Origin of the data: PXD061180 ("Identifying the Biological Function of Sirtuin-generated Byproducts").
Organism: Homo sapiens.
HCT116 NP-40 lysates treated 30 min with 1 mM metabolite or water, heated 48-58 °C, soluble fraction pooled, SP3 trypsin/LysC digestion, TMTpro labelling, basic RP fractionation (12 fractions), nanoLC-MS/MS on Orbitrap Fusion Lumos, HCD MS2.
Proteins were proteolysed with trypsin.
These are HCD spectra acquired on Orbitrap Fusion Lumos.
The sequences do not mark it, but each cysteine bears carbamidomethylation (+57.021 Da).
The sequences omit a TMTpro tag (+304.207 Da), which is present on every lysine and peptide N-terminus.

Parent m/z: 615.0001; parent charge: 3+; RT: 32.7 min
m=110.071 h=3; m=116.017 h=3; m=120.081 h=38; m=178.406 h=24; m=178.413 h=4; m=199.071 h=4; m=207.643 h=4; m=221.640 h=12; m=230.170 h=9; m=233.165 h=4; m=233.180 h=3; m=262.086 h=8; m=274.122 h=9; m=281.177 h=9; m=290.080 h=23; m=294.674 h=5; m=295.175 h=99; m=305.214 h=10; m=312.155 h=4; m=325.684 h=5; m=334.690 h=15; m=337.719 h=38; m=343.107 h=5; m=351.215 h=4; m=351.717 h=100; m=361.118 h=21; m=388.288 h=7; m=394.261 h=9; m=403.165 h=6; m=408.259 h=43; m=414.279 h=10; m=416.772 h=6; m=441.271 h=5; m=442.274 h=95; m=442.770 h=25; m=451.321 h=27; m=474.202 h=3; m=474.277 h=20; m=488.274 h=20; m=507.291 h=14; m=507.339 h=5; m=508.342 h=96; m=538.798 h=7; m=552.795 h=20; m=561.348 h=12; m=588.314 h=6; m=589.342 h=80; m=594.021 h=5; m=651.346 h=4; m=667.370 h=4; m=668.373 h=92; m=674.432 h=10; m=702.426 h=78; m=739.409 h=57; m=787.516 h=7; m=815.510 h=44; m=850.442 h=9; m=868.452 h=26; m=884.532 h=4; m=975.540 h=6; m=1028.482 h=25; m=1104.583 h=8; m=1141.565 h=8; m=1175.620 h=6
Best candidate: HFLLCEACGK, high, 99%
Theoretical neutral mass: 1841.9777 Da
Mass error: +0.4 ppm
Explained intensity: 83%
Cleavages seen: 9 of 9
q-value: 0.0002
Order not shown by the fragments: none
Interpreted peaks:
351.717,b3++
295.175,b2++
508.342,y2+
442.274,b1+
668.373,y3+
589.342,b2+
702.426,b3+
739.409,y4+
815.510,b4+
408.259,b4++
120.081,immonium F
451.321,y1+
868.452,y5+
1028.482,y6+
290.080,int CE
361.118,int CEA
552.795,b6++
488.274,b5++
334.690,y3++
221.640,b1++
561.348,a2+
305.214,whole tag
674.432,a3+
414.279,a1+
850.442,y5-H2O+
274.122,int LC
1104.583,b6+
1141.565,y7+
262.086,int CE-CO
787.516,a4+
588.314,b7++
403.165,int LCE
1175.620,b7+
975.540,b5+
343.107,int CEA-H2O
651.346,y3-NH3+
110.071,immonium H
474.202,int LCEA